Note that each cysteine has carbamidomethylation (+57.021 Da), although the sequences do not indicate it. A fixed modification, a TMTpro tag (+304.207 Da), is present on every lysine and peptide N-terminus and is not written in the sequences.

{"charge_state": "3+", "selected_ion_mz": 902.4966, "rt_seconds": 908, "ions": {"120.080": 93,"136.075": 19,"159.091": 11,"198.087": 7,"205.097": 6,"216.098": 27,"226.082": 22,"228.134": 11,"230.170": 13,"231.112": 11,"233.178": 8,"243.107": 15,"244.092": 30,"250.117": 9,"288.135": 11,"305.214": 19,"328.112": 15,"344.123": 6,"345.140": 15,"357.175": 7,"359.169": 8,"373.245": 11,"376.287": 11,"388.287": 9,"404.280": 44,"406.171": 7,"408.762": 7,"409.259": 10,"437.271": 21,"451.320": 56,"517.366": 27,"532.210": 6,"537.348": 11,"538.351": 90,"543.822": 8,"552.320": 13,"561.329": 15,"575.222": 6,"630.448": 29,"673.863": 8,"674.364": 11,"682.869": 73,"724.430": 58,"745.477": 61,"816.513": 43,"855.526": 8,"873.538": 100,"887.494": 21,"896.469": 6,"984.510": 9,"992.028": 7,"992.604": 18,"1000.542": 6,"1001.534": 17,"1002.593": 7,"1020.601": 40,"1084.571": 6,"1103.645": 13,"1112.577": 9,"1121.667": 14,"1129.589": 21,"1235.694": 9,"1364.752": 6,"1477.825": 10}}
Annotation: 451.320 y1 +K | 538.351 y2 +S | 724.430 y3 +W | 887.494 y4 +Y | 1001.534 y5 +N | 1129.589 y6 +Q | 404.280 b1 +V | 517.366 b2 +L | 630.448 b3 +L | 745.477 b4 +D | 816.513 b5 +A | 873.538 b6 +G | 1020.601 b7 +F | 1235.694 b9 +TN | 1477.825 b11 +EL | 984.510 y5-17 | 1112.577 y6-17 | 855.526 b6-18 | 1002.593 b7-18 | 1103.645 b8-18 | 376.287 a1 | 992.604 a7 | 198.087 internal TN-18 | 205.097 internal GF | 216.098 internal TN | 226.082 internal NE-18 | 228.134 internal VQ | 243.107 internal QN | 244.092 internal NE | 345.140 internal TNE | 357.175 internal NEL | 406.171 internal QNY | 120.080 imm F | 136.075 imm Y | 159.091 imm W | 305.214 tag ion
Top candidate: VLLDAGFTNELVQNYWSK
How sure: 99%
Modifications: only the fixed ones | Calculated monoisotopic mass: 2704.4721 Da | Error: -1.5 ppm | Matched intensity: 75% | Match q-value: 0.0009 | Protein match: Voltage-dependent calcium channel subunit alpha-2/delta-1 (CACNA2D1, P54289) | Position in protein: 705-722 | Protein's organism: Homo sapiens | Observed mass: 2704.468 Da | Order taken from the database: T8-N9, E10-L11

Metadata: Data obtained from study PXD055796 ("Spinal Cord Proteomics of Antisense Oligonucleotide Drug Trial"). The sample was prepared from Homo sapiens. Cleaved with trypsin. Data were collected with HCD fragmentation on Orbitrap Astral.